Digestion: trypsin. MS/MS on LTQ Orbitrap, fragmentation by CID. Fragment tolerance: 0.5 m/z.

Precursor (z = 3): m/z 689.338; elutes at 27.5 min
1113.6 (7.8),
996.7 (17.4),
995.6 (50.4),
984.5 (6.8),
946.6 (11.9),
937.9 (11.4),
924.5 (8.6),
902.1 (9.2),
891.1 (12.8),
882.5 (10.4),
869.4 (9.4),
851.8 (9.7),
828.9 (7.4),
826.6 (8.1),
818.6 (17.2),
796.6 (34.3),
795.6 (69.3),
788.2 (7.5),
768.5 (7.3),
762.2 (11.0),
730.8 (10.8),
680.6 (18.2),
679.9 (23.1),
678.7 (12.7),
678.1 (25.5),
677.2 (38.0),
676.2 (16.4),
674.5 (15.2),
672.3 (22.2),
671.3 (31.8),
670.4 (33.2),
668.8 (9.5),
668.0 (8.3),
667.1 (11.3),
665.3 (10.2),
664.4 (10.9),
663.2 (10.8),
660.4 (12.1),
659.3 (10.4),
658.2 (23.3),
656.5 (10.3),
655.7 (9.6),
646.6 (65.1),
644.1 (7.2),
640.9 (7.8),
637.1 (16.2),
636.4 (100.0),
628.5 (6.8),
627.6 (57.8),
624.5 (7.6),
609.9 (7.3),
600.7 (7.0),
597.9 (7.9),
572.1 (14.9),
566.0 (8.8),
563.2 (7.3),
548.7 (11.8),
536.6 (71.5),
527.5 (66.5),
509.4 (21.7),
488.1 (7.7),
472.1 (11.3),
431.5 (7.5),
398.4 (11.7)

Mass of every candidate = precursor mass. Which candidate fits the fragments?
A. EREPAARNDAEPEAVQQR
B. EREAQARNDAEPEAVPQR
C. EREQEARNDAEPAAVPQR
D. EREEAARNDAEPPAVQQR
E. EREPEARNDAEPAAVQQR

D, peptide EREEAARNDAEPPAVQQR. Match counts for b and y ions: 12 for A, 7 for B, 9 for C, 15 for D and 10 for E.

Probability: 99%
Annotation: {"b9-18^2": 527.5, "b9^2": 536.6, "b10^2": 572.1, "b11^2": 636.4, "y17^3": 646.6, "y14^2": 762.2, "y7": 795.6, "y7 M+1": 796.6, "b15^2": 818.6, "y15^2": 826.6, "y16^2": 891.1, "y8": 924.5, "b17^2": 946.6, "y9": 995.6, "y9 M+1": 996.7}